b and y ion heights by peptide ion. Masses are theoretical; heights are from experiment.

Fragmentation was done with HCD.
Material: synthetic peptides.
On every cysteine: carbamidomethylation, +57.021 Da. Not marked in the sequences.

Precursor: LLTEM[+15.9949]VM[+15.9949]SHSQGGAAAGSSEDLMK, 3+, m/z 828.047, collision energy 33
1. m/z=147.113, rel_int=64, ann=y1
2. m/z=227.175, rel_int=89, ann=b2
3. m/z=278.153, rel_int=46, ann=y2
4. m/z=328.223, rel_int=20, ann=b3
5. m/z=391.237, rel_int=34, ann=y3
6. m/z=506.264, rel_int=29, ann=y4
7. m/z=581.268, rel_int=17, ann=b10(2+)
8. m/z=722.339, rel_int=29, ann=y6
9. m/z=809.371, rel_int=17, ann=y7
10. m/z=866.392, rel_int=100, ann=y8
11. m/z=890.385, rel_int=19, ann=y18(2+)
12. m/z=937.430, rel_int=75, ann=y9
13. m/z=937.437, rel_int=75, ann=b8
14. m/z=939.920, rel_int=19, ann=y19(2+)
15. m/z=1008.467, rel_int=50, ann=y10
16. m/z=1013.437, rel_int=15, ann=y20(2+)
17. m/z=1046.452, rel_int=21, ann=b21(2+)
18. m/z=1077.959, rel_int=15, ann=y21(2+)
19. m/z=1079.504, rel_int=26, ann=y11
20. m/z=1128.483, rel_int=25, ann=y22(2+)
21. m/z=1136.525, rel_int=30, ann=y12
22. m/z=1193.547, rel_int=58, ann=y13
23. m/z=1321.605, rel_int=24, ann=y14
24. m/z=1408.637, rel_int=32, ann=y15

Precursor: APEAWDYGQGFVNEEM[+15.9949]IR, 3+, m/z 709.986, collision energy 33
1. m/z=169.097, rel_int=19, ann=b2
2. m/z=175.119, rel_int=46, ann=y1
3. m/z=288.203, rel_int=13, ann=y2
4. m/z=298.140, rel_int=39, ann=b3
5. m/z=369.177, rel_int=47, ann=b4
6. m/z=404.187, rel_int=8, ann=y6(2+)
7. m/z=435.238, rel_int=7, ann=y3
8. m/z=527.255, rel_int=15, ann=y8(2+)
9. m/z=555.256, rel_int=13, ann=b5
10. m/z=564.281, rel_int=32, ann=y4
11. m/z=670.283, rel_int=32, ann=b6
12. m/z=693.324, rel_int=31, ann=y5
13. m/z=807.367, rel_int=100, ann=y6
14. m/z=833.346, rel_int=16, ann=b7
15. m/z=890.368, rel_int=16, ann=b8
16. m/z=906.435, rel_int=54, ann=y7
17. m/z=1018.427, rel_int=11, ann=b9
18. m/z=1053.503, rel_int=10, ann=y8
19. m/z=1075.448, rel_int=31, ann=b10
20. m/z=1110.525, rel_int=17, ann=y9
21. m/z=1222.516, rel_int=9, ann=b11

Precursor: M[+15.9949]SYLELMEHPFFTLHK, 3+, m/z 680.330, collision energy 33
1. m/z=147.113, rel_int=20, ann=y1
2. m/z=235.075, rel_int=49, ann=b2
3. m/z=284.172, rel_int=41, ann=y2
4. m/z=397.256, rel_int=8, ann=y3
5. m/z=398.138, rel_int=39, ann=b3
6. m/z=445.250, rel_int=13, ann=y7(2+)
7. m/z=498.303, rel_int=11, ann=y4
8. m/z=511.222, rel_int=8, ann=b4
9. m/z=513.780, rel_int=11, ann=y8(2+)
10. m/z=578.301, rel_int=3, ann=y9(2+)
11. m/z=640.265, rel_int=12, ann=b5
12. m/z=643.821, rel_int=13, ann=y10(2+)
13. m/z=645.372, rel_int=16, ann=y5
14. m/z=700.363, rel_int=18, ann=y11(2+)
15. m/z=753.349, rel_int=12, ann=b6
16. m/z=764.884, rel_int=27, ann=y12(2+)
17. m/z=792.440, rel_int=12, ann=y6
18. m/z=821.427, rel_int=25, ann=y13(2+)
19. m/z=889.493, rel_int=100, ann=y7
20. m/z=902.958, rel_int=12, ann=y14(2+)
21. m/z=946.474, rel_int=8, ann=y15(2+)
22. m/z=1013.432, rel_int=2, ann=b8
23. m/z=1026.552, rel_int=22, ann=y8
24. m/z=1155.595, rel_int=17, ann=y9
25. m/z=1286.635, rel_int=13, ann=y10
26. m/z=1399.719, rel_int=5, ann=y11
27. m/z=1528.762, rel_int=4, ann=y12

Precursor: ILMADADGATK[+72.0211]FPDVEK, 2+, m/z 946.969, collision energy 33
1. m/z=147.113, rel_int=22, ann=y1
2. m/z=227.175, rel_int=65, ann=b2
3. m/z=276.155, rel_int=10, ann=y2
4. m/z=358.216, rel_int=13, ann=b3
5. m/z=375.224, rel_int=13, ann=y3
6. m/z=429.253, rel_int=3, ann=b4
7. m/z=490.251, rel_int=5, ann=y4
8. m/z=518.271, rel_int=8, ann=y8(2+)
9. m/z=544.280, rel_int=10, ann=b5
10. m/z=587.304, rel_int=100, ann=y5
11. m/z=615.317, rel_int=5, ann=b6
12. m/z=734.372, rel_int=45, ann=y6
13. m/z=934.488, rel_int=12, ann=y7
14. m/z=1035.536, rel_int=20, ann=y8
15. m/z=1106.573, rel_int=6, ann=y9
16. m/z=1163.594, rel_int=26, ann=y10
17. m/z=1278.621, rel_int=14, ann=y11
18. m/z=1349.658, rel_int=11, ann=y12
19. m/z=1464.685, rel_int=15, ann=y13
20. m/z=1535.722, rel_int=12, ann=y14
21. m/z=1666.763, rel_int=5, ann=y15

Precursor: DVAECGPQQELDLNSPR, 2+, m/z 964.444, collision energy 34
1. m/z=175.119, rel_int=46, ann=y1
2. m/z=215.103, rel_int=69, ann=b2
3. m/z=272.172, rel_int=42, ann=y2
4. m/z=286.140, rel_int=48, ann=b3
5. m/z=359.204, rel_int=46, ann=y3
6. m/z=415.182, rel_int=23, ann=b4
7. m/z=472.246, rel_int=2, ann=y8(2+)
8. m/z=473.247, rel_int=41, ann=y4
9. m/z=575.213, rel_int=3, ann=b5
10. m/z=586.331, rel_int=78, ann=y5
11. m/z=600.304, rel_int=3, ann=y10(2+)
12. m/z=632.234, rel_int=4, ann=b6
13. m/z=648.831, rel_int=17, ann=y11(2+)
14. m/z=677.341, rel_int=5, ann=y12(2+)
15. m/z=701.358, rel_int=58, ann=y6
16. m/z=757.357, rel_int=6, ann=y13(2+)
17. m/z=814.442, rel_int=60, ann=y7
18. m/z=857.346, rel_int=3, ann=b8
19. m/z=943.484, rel_int=65, ann=y8
20. m/z=985.404, rel_int=2, ann=b9
21. m/z=1071.543, rel_int=54, ann=y9
22. m/z=1114.447, rel_int=2, ann=b10
23. m/z=1199.601, rel_int=14, ann=y10
24. m/z=1296.654, rel_int=68, ann=y11
25. m/z=1353.676, rel_int=100, ann=y12
26. m/z=1513.706, rel_int=38, ann=y13
27. m/z=1642.749, rel_int=9, ann=y14
28. m/z=1713.786, rel_int=4, ann=y15

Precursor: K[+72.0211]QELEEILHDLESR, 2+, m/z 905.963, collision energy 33
1. m/z=175.119, rel_int=33, ann=y1
2. m/z=262.151, rel_int=49, ann=y2
3. m/z=329.182, rel_int=76, ann=b2
4. m/z=391.194, rel_int=16, ann=y3
5. m/z=458.225, rel_int=73, ann=b3
6. m/z=504.278, rel_int=53, ann=y4
7. m/z=571.309, rel_int=16, ann=b4
8. m/z=619.305, rel_int=42, ann=y5
9. m/z=700.351, rel_int=12, ann=b5
10. m/z=756.363, rel_int=100, ann=y6
11. m/z=829.394, rel_int=9, ann=b6
12. m/z=869.448, rel_int=95, ann=y7
13. m/z=982.532, rel_int=42, ann=y8
14. m/z=1111.574, rel_int=51, ann=y9
15. m/z=1240.617, rel_int=84, ann=y10
16. m/z=1307.648, rel_int=12, ann=b10
17. m/z=1353.701, rel_int=56, ann=y11
18. m/z=1482.743, rel_int=84, ann=y12
19. m/z=1549.774, rel_int=15, ann=b12
20. m/z=1610.802, rel_int=11, ann=y13

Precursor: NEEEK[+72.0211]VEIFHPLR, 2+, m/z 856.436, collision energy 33
1. m/z=175.119, rel_int=100, ann=y1
2. m/z=244.093, rel_int=32, ann=b2
3. m/z=288.203, rel_int=8, ann=y2
4. m/z=373.135, rel_int=16, ann=b3
5. m/z=385.256, rel_int=50, ann=y3
6. m/z=522.315, rel_int=28, ann=y4
7. m/z=669.383, rel_int=25, ann=y5
8. m/z=670.372, rel_int=12, ann=y10(2+)
9. m/z=782.467, rel_int=16, ann=y6
10. m/z=801.362, rel_int=22, ann=b6
11. m/z=911.510, rel_int=62, ann=y7
12. m/z=1010.578, rel_int=37, ann=y8
13. m/z=1210.694, rel_int=30, ann=y9
14. m/z=1339.737, rel_int=16, ann=y10
15. m/z=1468.779, rel_int=15, ann=y11